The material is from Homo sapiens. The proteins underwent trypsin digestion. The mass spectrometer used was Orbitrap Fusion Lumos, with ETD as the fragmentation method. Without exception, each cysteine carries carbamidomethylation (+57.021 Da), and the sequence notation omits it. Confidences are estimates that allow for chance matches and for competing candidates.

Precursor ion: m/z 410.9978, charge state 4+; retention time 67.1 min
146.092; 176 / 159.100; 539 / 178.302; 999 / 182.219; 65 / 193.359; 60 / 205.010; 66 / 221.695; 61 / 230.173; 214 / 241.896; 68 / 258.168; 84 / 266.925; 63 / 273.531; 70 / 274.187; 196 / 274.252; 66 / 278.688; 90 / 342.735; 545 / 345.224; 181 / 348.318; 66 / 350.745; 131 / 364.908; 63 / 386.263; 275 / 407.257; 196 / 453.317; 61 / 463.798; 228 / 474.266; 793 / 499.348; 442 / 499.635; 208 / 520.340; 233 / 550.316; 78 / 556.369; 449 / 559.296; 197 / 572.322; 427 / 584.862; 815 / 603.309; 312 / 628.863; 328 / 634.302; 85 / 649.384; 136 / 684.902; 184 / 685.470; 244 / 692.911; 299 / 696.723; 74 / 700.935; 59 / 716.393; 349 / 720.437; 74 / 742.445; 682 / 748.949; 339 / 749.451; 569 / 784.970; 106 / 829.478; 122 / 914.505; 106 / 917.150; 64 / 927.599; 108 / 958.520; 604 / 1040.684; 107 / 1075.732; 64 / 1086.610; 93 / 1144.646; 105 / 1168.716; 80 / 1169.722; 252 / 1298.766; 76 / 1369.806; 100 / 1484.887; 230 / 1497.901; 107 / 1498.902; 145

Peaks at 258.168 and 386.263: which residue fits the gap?
Between the peaks lies a gap of 128.095, matching lysine (K), for which the residue mass is 128.095.

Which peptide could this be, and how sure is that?
1. GAKAEEILEKGLKVR, near certain

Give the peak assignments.
| m/z | ion |
|---|---|
| 146.092 | c2 |
| 159.100 | z1 |
| 258.168 | z2 |
| 274.187 | c3 |
| 278.688 | z5 2+ |
| 342.735 | z6 2+ |
| 345.224 | c4 |
| 386.263 | z3 |
| 407.257 | z7 2+ |
| 463.798 | z8 2+ |
| 474.266 | c5 |
| 499.348 | z4 |
| 499.635 | z13 3+ |
| 520.340 | z9 2+ |
| 556.369 | z5 |
| 572.322 | c11 2+ |
| 584.862 | z10 2+ |
| 603.309 | c6 |
| 628.863 | c12 2+ |
| 649.384 | z11 2+ |
| 684.902 | z12 2+ |
| 685.470 | z6+H |
| 692.911 | c13 2+ |
| 716.393 | c7 |
| 742.445 | c14 2+ |
| 748.949 | z13 2+ |
| 749.451 | z13 2+ isotope |
| 829.478 | c8 |
| 927.599 | z8+H |
| 958.520 | c9 |
| 1040.684 | z9+H |
| 1086.610 | c10 |
| 1168.716 | z10 |
| 1169.722 | z10+H |
| 1298.766 | z11+H |
| 1369.806 | z12+H |
| 1497.901 | z13+H |
| 1498.902 | z13+H isotope |